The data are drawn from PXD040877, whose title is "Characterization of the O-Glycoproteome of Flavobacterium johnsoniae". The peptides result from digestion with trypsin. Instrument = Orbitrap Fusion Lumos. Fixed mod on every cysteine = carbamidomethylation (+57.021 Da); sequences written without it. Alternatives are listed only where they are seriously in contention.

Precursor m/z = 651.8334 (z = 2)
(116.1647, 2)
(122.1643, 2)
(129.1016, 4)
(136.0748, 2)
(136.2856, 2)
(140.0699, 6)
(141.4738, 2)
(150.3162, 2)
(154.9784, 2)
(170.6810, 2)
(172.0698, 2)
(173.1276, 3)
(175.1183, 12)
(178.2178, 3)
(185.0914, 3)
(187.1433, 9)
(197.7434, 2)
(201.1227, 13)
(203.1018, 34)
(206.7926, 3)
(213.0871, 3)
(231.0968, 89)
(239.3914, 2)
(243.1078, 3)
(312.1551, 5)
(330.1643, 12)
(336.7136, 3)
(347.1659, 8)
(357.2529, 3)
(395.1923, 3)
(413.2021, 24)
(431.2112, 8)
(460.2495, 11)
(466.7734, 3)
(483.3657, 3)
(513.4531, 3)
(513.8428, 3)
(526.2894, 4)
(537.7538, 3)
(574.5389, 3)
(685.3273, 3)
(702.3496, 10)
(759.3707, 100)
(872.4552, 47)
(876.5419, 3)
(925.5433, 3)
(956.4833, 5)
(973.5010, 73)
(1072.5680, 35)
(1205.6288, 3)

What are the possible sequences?
TEVTIGNQIGDR (0.99)

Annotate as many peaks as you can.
{"759.3707": "y7", "231.0968": "b2", "973.5010": "y9", "872.4552": "y8", "1072.5680": "y10", "203.1018": "a2", "413.2021": "b4-H2O", "201.1227": "int(VT)", "330.1643": "b3", "175.1183": "y1", "460.2495": "y4", "702.3496": "y6", "431.2112": "b4", "347.1659": "y3", "956.4833": "y9-NH3", "312.1551": "b3-H2O", "526.2894": "b5-H2O", "685.3273": "y6-NH3", "243.1078": "int(NQ)", "213.0871": "b2-H2O", "173.1276": "int(VT-CO)", "172.0698": "int(GN)"}

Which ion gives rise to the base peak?
m/z 759.3707 is labelled y7, which refers to the last 7 residues (GNQIGDR), charge 1+.

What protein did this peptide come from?
Efflux transporter, RND family, MFP subunit (Fjoh_4484, A5FBD5), residues 297 to 308.

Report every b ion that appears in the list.
b2, b3 and b4.

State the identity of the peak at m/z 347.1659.
At m/z 347.1659: y3, corresponding to the last 3 residues (GDR), charge 1+.